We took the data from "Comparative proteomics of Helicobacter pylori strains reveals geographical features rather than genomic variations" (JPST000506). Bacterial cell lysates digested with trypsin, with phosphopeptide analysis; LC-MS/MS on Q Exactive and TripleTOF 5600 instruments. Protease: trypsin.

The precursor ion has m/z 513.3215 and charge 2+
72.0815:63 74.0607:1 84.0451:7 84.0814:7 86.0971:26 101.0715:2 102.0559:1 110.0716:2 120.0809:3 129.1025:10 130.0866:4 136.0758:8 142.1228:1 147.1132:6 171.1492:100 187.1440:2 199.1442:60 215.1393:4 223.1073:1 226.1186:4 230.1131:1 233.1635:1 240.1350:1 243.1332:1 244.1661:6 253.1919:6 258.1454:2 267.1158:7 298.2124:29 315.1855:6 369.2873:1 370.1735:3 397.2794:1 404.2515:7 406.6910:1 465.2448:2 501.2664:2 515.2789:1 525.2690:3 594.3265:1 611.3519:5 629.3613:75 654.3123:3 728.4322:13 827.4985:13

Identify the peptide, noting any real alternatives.
VVVVPQGSLK (0.99)

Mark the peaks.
{"72.0815": "immonium V", "84.0451": "immonium Q-NH3", "84.0814": "immonium K-NH3", "86.0971": "immonium L/I", "101.0715": "immonium Q", "129.1025": "y(1)-H2O", "130.0866": "y(1)-NH3", "147.1132": "y(1)", "171.1492": "a(2)", "199.1442": "b(2)", "226.1186": "internal PQ", "258.1454": "y(5)-NH3++", "298.2124": "b(3)", "315.1855": "y(6)++", "369.2873": "a(4)", "370.1735": "internal PQGS", "397.2794": "b(4)", "404.2515": "y(4)", "515.2789": "y(5)-NH3", "611.3519": "y(6)-H2O", "629.3613": "y(6)", "728.4322": "y(7)", "827.4985": "y(8)"}

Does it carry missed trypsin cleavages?
No, none.

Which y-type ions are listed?
y1, y4, y6, y7 and y8.

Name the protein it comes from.
Endolytic murein transglycosylase (mltG, A0A2A6UZE0, Helicobacter pylori), residues 43 to 52; it is shared, with other genes numbering 1.

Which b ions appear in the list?
b2, b3 and b4.